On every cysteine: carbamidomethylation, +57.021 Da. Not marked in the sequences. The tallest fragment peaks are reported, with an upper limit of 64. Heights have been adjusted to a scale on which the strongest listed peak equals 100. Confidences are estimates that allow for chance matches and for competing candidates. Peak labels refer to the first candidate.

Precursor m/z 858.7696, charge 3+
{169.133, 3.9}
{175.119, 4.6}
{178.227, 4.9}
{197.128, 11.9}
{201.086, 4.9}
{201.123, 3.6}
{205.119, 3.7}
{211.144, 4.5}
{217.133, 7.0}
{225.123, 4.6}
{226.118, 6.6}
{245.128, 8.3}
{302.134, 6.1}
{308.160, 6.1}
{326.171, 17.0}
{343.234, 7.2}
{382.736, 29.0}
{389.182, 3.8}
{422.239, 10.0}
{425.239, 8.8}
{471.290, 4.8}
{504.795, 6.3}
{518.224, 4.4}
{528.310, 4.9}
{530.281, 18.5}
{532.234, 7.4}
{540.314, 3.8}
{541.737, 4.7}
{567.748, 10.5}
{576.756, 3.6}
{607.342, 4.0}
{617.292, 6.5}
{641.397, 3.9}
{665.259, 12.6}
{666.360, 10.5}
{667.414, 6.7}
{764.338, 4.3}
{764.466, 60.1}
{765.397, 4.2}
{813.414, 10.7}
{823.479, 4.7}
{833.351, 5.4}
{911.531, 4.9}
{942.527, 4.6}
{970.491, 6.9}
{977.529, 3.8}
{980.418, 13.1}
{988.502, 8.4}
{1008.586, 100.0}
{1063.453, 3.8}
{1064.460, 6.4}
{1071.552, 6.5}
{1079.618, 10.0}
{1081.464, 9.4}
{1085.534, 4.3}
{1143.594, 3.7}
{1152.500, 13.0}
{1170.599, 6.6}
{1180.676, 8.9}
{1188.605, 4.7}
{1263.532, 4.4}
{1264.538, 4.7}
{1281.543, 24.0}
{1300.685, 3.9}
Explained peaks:
y3 343.23
y5 471.29
y7 667.41
y8 764.47
y8++ 382.74
y9 911.53
y10 1008.59
y10++ 504.80
y11 1079.62
y11++ 540.31
y12 1180.68
b3 226.12
b4 389.18
b5 518.22
b6 665.26
b8 833.35
b9 980.42
b10 1081.46
b11 1152.50
b12 1281.54
b10-H2O 1063.45
b12-H2O 1263.53
internal PV-CO 169.13
internal PV 197.13
internal AE 201.09
internal PF-CO 217.13
internal PF 245.13
internal TAE 302.13
internal PPVGA 422.24
internal PAFTAE 617.29
b12-H2O isotope 1264.54
Peptide call: GPAYEM(+15.99)PAFTAELTAPFPPVGAPVK (confident)
Modifications: oxidation on M6
Chemical formula: C121H180N26O34S
Calculated mass: 2573.2876 Da
Error: -0.2 ppm
Explained intensity: 66%
Bond coverage: 17 of 24
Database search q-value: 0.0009
Species: Homo sapiens
Neutral mass: 2573.287 Da

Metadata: Sample organism: Homo sapiens. Proteins were cut into peptides with trypsin. For these measurements the instrument was Orbitrap Fusion Lumos and fragmentation was done by HCD.